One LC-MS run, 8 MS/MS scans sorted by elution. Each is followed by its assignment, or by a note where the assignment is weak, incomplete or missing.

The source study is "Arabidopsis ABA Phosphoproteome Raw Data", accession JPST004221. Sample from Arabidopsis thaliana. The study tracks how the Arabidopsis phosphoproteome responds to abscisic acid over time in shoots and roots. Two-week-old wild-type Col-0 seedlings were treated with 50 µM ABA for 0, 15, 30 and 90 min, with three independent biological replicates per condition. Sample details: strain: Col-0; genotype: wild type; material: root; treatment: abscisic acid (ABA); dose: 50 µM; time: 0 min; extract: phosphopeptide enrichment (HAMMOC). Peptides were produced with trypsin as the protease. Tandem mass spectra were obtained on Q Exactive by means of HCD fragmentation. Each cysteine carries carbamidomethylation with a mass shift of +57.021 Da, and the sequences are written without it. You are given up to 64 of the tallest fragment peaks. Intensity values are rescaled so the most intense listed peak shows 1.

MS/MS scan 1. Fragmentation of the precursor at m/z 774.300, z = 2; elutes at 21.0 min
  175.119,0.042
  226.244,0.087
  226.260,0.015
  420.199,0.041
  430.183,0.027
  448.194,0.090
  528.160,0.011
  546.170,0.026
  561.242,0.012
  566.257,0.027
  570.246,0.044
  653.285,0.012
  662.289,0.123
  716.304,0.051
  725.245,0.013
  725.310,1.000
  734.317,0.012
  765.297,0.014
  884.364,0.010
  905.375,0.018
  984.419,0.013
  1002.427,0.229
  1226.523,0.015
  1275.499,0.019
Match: GS(ph)PSHPSHDEFDR
Confidence: 98%
Alternative assignments: none in contention
Source protein: Protein ENHANCED DISEASE RESISTANCE 4 (EDR4, Q9FHK4)
Order not shown by the fragments: G1-S2, S7-D9, E10-D12
Annotated peaks: 175.119 y1, 448.194 b5-H3PO4, 528.160 b5-H2O, 546.170 b5, 561.242 y9-H2O++, 566.257 y4, 570.246 y9++, 653.285 y11-H2O++, 662.289 y11++, 725.310 precursor-H3PO4++, 765.297 precursor-H2O++, 884.364 b9-H3PO4, 905.375 y7, 984.419 y8-H2O, 1002.427 y8, 1226.523 y10, 1275.499 b12-H3PO4

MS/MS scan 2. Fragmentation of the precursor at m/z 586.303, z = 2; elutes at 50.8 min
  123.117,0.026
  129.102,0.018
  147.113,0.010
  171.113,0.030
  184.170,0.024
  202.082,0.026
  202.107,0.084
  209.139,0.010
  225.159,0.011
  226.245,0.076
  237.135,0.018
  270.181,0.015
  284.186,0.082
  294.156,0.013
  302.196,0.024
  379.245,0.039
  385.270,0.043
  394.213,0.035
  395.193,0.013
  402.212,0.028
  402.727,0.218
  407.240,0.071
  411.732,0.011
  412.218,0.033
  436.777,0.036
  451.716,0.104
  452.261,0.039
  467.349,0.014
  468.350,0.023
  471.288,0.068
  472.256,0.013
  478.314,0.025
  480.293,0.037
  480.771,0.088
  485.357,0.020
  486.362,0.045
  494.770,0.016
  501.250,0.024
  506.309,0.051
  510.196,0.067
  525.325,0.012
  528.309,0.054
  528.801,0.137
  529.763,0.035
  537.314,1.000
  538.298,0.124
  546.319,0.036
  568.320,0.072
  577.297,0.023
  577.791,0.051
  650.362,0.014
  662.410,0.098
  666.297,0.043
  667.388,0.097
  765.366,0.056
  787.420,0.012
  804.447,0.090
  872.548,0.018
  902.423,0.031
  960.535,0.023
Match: IGVHVRPLS(ph)N
Confidence: 99%
Alternative assignments: none in contention
Order not shown by the fragments: P7-L8, S9-N10
Annotated peaks: 171.113 b2, 202.082 y2-H3PO4, 209.139 int. VH-CO, 237.135 int. VH, 270.181 b3, 294.156 int. GVH, 379.245 a4, 402.727 y7-H3PO4++, 407.240 b4, 412.218 y4-H3PO4, 436.777 b8++, 451.716 y7++, 452.261 y8-H3PO4++, 471.288 b9-H3PO4++, 478.314 a5, 480.771 y9-H3PO4++, 501.250 y8++, 506.309 b5, 510.196 y4, 529.763 y9++, 537.314 precursor-H3PO4++, 568.320 y5-H3PO4, 577.297 precursor-H2O++, 577.791 precursor-NH3++, 662.410 b6, 666.297 y5, 667.388 y6-H3PO4, 765.366 y6, 804.447 y7-H3PO4, 872.548 b8, 902.423 y7, 960.535 y9-H3PO4

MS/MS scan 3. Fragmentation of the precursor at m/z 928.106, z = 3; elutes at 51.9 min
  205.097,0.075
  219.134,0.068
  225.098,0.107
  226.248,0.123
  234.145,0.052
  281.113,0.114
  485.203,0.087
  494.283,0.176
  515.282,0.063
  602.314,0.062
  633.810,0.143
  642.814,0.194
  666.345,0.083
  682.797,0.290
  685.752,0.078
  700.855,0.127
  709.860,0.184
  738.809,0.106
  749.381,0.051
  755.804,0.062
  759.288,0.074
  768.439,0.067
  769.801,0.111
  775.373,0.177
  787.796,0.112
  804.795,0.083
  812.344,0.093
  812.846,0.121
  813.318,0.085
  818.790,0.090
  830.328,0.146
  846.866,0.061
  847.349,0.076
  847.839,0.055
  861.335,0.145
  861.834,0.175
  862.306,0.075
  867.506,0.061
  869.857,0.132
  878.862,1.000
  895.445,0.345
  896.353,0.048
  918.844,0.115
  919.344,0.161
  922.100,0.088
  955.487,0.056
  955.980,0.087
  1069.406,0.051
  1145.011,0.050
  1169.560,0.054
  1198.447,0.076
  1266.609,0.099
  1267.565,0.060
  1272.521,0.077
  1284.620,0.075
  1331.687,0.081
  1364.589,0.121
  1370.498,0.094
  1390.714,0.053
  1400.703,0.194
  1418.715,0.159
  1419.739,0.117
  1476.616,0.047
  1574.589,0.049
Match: SHLRPPGNISGSQSPPVES(ph)PGSYHSK
Confidence: 90%
Alternative assignments: none in contention
Order not shown by the fragments: S1-H2, L3-R4, P5-S12, P15-S19, P20-H24, S25-K26
Annotated peaks: 225.098 b2, 234.145 y2, 494.283 b4, 602.314 b12++, 633.810 y12-H3PO4++, 666.345 b13++, 682.797 y12++, 700.855 b14-H2O++, 709.860 b14++, 749.381 b15-H2O++, 775.373 y7, 895.445 precursor-H3PO4+++, 922.100 precursor-H2O+++, 955.487 b19-H3PO4++, 955.980 b19-H3PO4++ iso1, 1145.011 y22++, 1169.560 y11-H3PO4, 1266.609 y12-H3PO4, 1331.687 b13, 1364.589 y12, 1390.714 a14, 1400.703 b14-H2O, 1418.715 b14

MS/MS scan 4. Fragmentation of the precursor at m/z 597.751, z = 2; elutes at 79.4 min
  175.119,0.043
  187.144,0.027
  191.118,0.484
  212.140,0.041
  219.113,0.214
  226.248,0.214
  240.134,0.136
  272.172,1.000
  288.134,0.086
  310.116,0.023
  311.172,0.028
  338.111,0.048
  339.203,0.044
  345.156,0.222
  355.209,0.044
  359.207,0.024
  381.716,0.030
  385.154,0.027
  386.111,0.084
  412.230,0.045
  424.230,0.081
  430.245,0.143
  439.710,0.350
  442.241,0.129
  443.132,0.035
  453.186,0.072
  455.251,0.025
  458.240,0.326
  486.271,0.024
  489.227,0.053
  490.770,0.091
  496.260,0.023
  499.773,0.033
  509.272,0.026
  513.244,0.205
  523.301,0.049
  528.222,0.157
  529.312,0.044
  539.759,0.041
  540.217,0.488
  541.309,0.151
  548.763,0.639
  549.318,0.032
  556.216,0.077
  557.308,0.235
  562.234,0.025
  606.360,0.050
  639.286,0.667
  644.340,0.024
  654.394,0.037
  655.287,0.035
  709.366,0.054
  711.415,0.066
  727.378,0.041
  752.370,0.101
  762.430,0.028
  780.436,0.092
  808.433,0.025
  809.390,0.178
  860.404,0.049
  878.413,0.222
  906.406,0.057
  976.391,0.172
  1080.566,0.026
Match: AFS(ph)GLVST(ph)PR
Confidence: 99%
Alternative assignments: none in contention
Order not shown by the fragments: none
Annotated peaks: 175.119 y1, 191.118 a2, 219.113 b2, 272.172 y2, 288.134 b3-H3PO4, 338.111 int. S(ph)GL, 345.156 b4-H3PO4, 355.209 y3-H3PO4, 386.111 b3, 439.710 y8-H3PO4++, 442.241 y4-H3PO4, 443.132 b4, 453.186 y3, 458.240 b5-H3PO4, 513.244 y9-H3PO4++, 528.222 a5, 540.217 y4, 541.309 y5-H3PO4, 548.763 precursor-H3PO4++, 556.216 b5, 557.308 b6-H3PO4, 562.234 y9++, 639.286 y5, 644.340 b7-H3PO4, 654.394 y6-H3PO4, 655.287 b6, 711.415 y7-H3PO4, 752.370 y6, 809.390 y7, 878.413 y8-H3PO4, 976.391 y8

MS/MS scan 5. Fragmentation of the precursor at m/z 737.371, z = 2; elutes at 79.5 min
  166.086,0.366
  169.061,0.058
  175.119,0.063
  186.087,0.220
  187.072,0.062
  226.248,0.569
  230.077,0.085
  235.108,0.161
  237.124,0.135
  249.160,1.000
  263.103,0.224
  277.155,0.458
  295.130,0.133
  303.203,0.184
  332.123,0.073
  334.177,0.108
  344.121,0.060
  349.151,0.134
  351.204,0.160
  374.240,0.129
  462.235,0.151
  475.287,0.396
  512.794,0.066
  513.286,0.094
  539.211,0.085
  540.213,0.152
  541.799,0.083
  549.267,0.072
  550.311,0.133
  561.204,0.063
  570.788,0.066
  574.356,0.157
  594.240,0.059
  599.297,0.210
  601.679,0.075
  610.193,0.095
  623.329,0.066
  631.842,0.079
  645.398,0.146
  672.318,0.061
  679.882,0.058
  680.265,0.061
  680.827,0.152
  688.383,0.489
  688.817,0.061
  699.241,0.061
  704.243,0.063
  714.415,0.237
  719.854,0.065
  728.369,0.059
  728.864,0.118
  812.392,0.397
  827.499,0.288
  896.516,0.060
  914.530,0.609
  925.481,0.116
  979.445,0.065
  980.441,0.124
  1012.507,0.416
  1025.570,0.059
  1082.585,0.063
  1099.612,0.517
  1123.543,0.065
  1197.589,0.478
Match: LYGQSIS(ph)AVTAGVK
Confidence: 99%
Alternative assignments: none in contention
Order not shown by the fragments: G12-K14
Annotated peaks: 186.087 int. GQ, 249.160 a2, 277.155 b2, 303.203 y3, 334.177 b3, 349.151 int. YGQ, 374.240 y4, 462.235 b4, 475.287 y5, 549.267 b5, 550.311 y12-H3PO4++, 570.788 y11++, 574.356 y6, 599.297 y12++, 631.842 y13-H3PO4++, 645.398 y7, 672.318 y13-NH3++, 680.827 y13++, 688.383 precursor-H3PO4++, 714.415 y8-H3PO4, 728.369 precursor-H2O++, 728.864 precursor-NH3++, 812.392 y8, 827.499 y9-H3PO4, 914.530 y10-H3PO4, 925.481 y9, 1012.507 y10, 1099.612 y12-H3PO4, 1123.543 y11-NH3, 1197.589 y12

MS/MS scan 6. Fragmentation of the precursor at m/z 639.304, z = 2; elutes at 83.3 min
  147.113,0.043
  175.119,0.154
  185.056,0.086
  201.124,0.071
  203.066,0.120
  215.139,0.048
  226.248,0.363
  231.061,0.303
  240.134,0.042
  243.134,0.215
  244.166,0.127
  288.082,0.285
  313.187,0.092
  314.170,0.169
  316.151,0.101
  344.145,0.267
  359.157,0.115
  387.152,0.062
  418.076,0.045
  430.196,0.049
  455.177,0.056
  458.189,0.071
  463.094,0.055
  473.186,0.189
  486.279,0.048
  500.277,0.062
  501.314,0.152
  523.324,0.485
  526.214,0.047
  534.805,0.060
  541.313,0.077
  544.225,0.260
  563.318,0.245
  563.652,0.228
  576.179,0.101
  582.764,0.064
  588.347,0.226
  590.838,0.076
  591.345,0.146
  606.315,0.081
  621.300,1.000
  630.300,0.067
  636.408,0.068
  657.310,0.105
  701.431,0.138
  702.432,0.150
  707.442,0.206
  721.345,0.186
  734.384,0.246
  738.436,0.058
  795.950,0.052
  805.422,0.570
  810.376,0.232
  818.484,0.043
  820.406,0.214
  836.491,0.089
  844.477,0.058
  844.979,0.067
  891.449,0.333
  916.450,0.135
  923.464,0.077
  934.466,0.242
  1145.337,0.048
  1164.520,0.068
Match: DDLEAIPLS(ph)PK
Confidence: 99%
Alternative assignments: none in contention
Order not shown by the fragments: P7-S9
Annotated peaks: 147.113 y1, 203.066 a2, 215.139 int. LE-CO, 231.061 b2, 243.134 int. LE, 244.166 y2, 313.187 y3-H3PO4, 314.170 int. LEA, 316.151 a3, 344.145 b3, 455.177 b4-H2O, 473.186 b4, 523.324 y5-H3PO4, 526.214 b5-H2O, 544.225 b5, 621.300 y5, 630.300 precursor-H2O++, 636.408 y6-H3PO4, 657.310 b6, 707.442 y7-H3PO4, 734.384 y6, 805.422 y7, 836.491 y8-H3PO4, 916.450 y8-H2O, 934.466 y8

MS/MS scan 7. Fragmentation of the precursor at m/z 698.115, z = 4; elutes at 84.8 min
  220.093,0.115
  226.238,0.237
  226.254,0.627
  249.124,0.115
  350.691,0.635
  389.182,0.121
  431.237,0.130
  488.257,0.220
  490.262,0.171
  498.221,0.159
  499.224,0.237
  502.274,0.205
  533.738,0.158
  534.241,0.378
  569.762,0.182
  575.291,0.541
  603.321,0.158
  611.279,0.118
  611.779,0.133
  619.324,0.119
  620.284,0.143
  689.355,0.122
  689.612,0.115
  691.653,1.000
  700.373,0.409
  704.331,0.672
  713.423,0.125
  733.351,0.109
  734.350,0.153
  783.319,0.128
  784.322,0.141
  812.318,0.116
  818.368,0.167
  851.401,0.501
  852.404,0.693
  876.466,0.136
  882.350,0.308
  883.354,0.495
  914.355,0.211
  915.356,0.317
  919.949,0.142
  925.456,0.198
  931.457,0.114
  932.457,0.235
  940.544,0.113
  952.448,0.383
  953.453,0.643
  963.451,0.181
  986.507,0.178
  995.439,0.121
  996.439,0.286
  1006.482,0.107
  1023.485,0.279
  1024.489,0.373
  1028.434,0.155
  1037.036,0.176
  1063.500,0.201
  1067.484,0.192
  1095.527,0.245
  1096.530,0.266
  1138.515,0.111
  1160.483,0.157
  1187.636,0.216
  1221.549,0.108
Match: KSPTVVTVQPSSPRFPIST(ph)PTAGAQR
Confidence: 20%
Alternative assignments: KSPTVVTVQPSS(ph)PRFPISTPTAGAQR (20%); KSPTVVTVQPSSPRFPIS(ph)TPTAGAQR (10%); KSPTVVTVQPS(ph)SPRFPISTPTAGAQR (5%)
The site of the modification is ambiguous.
Annotated peaks for the leading candidate: 350.691 y7++, 431.237 y4, 502.274 y5, 603.321 y6, 700.373 y7, 713.423 b7, 876.466 y17-H3PO4++, 925.456 y17++, 940.544 b9, 1063.500 y10-H2O

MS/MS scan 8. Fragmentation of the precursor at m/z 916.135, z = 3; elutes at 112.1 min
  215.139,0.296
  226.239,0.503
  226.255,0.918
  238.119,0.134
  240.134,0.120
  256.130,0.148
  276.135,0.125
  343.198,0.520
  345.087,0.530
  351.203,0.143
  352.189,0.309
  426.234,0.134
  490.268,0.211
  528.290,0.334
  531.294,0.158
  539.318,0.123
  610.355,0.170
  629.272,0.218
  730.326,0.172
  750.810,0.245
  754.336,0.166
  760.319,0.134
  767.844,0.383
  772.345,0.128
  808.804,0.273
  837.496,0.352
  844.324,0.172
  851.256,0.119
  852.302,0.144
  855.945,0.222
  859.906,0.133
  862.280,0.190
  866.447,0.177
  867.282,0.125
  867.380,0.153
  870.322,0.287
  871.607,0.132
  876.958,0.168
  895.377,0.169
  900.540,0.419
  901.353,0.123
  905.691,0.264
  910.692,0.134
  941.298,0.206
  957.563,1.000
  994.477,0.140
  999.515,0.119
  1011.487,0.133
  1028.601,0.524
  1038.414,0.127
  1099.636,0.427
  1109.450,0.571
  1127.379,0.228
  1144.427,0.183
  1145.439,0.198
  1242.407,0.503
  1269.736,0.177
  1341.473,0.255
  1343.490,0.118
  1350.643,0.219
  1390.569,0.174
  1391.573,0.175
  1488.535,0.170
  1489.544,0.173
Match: VAGS(ph)STSAEPAAPASLGLAAGPTILETVK
Confidence: 25%
Alternative assignments: VAGSSTS(ph)AEPAAPASLGLAAGPTILETVK (25%); VAGSS(ph)TSAEPAAPASLGLAAGPTILETVK (25%); VAGSST(ph)SAEPAAPASLGLAAGPTILETVK (10%)
The site of the modification is ambiguous.
Annotated peaks for the leading candidate: 238.119 int. PAS-H2O, 240.134 int. PAA, 256.130 int. PAS, 426.234 int. PASLG, 539.318 int. PASLGL, 772.345 b9-H3PO4, 870.322 b9, 900.540 y8, 957.563 y9, 1028.601 y10, 1038.414 b11, 1099.636 y11, 1109.450 b12, 1269.736 y13